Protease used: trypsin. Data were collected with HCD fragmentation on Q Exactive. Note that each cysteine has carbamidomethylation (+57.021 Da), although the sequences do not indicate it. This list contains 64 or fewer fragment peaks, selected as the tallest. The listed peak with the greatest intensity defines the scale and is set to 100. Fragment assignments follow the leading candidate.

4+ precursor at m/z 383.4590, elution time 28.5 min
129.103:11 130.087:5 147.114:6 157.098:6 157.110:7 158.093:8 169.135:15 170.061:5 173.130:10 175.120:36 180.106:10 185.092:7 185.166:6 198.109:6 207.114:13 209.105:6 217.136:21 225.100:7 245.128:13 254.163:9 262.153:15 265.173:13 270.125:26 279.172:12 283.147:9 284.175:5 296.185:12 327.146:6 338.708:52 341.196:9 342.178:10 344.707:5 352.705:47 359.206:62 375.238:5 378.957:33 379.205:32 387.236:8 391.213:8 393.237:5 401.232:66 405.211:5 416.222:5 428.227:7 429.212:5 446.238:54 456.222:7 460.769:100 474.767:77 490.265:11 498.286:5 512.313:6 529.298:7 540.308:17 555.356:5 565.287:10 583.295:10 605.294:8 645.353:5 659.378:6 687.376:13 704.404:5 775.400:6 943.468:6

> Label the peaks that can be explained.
{"474.767": "b7^2", "401.232": "b6^2", "359.206": "y3", "446.238": "y4", "352.705": "b5^2", "175.120": "y1", "378.957": "precursor-H2O^4", "379.205": "precursor-NH3^4", "540.308": "b4-NH3", "262.153": "y2", "687.376": "b5-NH3", "245.128": "y2-NH3", "279.172": "b4^2", "296.185": "b2-NH3", "565.287": "y5-H2O", "583.295": "y5", "180.106": "y3^2", "342.178": "y3-NH3", "283.147": "y5-H2O^2", "341.196": "y3-H2O", "254.163": "int. RP", "158.093": "y1-NH3", "185.092": "int. SP", "225.100": "int. HS", "428.227": "y4-H2O", "157.110": "b2^2", "157.098": "int. SP-CO", "393.237": "b3-NH3", "704.404": "b5", "405.211": "y7-H2O^2", "429.212": "y4-NH3"}

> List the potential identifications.
- RRPFFPFHSPSR: 99%

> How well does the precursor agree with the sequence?
theoretical_mz=383.4574; error=+4.2 ppm.

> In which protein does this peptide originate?
Alpha-crystallin B chain (CRYAB, P02511), residues 11 to 22.

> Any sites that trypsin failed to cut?
1, on the C-terminal side of R1.